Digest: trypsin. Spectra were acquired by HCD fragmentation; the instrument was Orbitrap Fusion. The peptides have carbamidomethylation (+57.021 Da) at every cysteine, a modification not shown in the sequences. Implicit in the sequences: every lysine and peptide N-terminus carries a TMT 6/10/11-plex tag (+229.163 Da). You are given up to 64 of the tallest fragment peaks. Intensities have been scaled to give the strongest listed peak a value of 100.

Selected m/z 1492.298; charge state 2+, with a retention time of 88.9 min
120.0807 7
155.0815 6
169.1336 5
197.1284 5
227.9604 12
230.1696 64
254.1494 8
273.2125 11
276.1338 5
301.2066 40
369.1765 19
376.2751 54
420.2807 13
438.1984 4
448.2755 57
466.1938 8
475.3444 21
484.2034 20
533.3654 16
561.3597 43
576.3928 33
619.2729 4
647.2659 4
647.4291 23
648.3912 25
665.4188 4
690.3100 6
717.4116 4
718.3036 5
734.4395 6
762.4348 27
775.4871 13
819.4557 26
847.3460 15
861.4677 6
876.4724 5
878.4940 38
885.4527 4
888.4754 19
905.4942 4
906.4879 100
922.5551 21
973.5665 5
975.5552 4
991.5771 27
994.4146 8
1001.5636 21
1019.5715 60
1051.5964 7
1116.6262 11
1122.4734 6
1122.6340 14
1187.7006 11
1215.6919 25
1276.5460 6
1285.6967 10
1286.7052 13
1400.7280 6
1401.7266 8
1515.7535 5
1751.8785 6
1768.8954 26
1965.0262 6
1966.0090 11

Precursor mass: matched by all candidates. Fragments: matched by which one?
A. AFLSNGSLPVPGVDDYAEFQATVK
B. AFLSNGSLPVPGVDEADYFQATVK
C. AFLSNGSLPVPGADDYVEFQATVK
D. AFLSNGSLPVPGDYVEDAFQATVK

The answer is A.

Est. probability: 0.99
Fragment matches:
m/z 906.4879: b(7)
m/z 230.1696: cleaved tag
m/z 1019.5715: b(8)
m/z 448.2755: b(2)
m/z 376.2751: y(1)
m/z 561.3597: b(3)
m/z 301.2066: b(1)
m/z 878.4940: a(7)
m/z 576.3928: y(3)
m/z 762.4348: b(5)
m/z 991.5771: a(8)
m/z 819.4557: b(6)
m/z 1768.8954: y(14)
m/z 648.3912: b(4)
m/z 1215.6919: b(10)
m/z 647.4291: y(4)
m/z 922.5551: y(6)
m/z 475.3444: y(2)
m/z 1001.5636: b(8)-H2O
m/z 484.2034: internal-PGVDD
m/z 888.4754: b(7)-H2O
m/z 369.1765: internal-PGVD
m/z 533.3654: a(3)
m/z 1122.6340: y(8)
m/z 1286.7052: y(9) isotope
m/z 420.2807: a(2)
m/z 775.4871: y(5)
m/z 1116.6262: b(9)
m/z 273.2125: a(1)
m/z 1187.7006: a(10)
m/z 1285.6967: y(9)
m/z 1401.7266: y(10) isotope
m/z 254.1494: internal-VPG
m/z 1051.5964: y(7)
m/z 120.0807: imm. F
m/z 1965.0262: y(16)
m/z 155.0815: internal-PG
m/z 734.4395: a(5)
m/z 1400.7280: y(10)
m/z 1751.8785: y(14)-NH3
m/z 197.1284: internal-PV
m/z 1515.7535: y(11)
m/z 169.1336: internal-PV-CO
m/z 276.1338: internal-FQ
m/z 647.2659: internal-PGVDDY